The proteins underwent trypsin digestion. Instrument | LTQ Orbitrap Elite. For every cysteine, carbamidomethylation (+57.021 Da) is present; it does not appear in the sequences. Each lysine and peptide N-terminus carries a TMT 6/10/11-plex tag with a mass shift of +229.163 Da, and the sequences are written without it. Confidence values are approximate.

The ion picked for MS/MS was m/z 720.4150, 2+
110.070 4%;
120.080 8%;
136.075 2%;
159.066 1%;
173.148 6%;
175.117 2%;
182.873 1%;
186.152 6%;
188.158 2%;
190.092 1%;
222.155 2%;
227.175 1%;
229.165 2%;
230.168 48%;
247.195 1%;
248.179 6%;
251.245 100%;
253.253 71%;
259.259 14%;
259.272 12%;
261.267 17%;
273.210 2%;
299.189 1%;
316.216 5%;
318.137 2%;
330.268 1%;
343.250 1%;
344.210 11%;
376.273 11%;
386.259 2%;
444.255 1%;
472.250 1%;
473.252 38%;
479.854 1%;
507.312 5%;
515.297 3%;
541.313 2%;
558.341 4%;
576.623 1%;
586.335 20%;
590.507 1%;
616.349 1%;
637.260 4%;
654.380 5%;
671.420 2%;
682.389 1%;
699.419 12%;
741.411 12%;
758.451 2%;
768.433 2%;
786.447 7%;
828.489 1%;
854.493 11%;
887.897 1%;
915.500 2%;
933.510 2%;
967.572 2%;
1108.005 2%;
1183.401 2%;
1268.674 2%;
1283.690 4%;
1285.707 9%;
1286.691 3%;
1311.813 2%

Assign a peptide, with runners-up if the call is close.
NEILSFMK (85%); alternatively DQILSFMK (10%)
Different peptides fit this precursor.

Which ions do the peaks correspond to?
whole tag 230.168
b(2) 473.252
b(3) 586.335
b(4) 699.419
y(4) 741.411
y(1) 376.273
b(1) 344.210
y(5) 854.493
imm F 120.080
b(5) 786.447
y(3) 654.380
a(1) 316.216
y(2) 507.312
a(3) 558.341
b(6)-H2O 915.500
y(6) 967.572
b(6) 933.510
a(4) 671.420
a(5) 758.451
b(5)-H2O 768.433
b(4)-NH3 682.389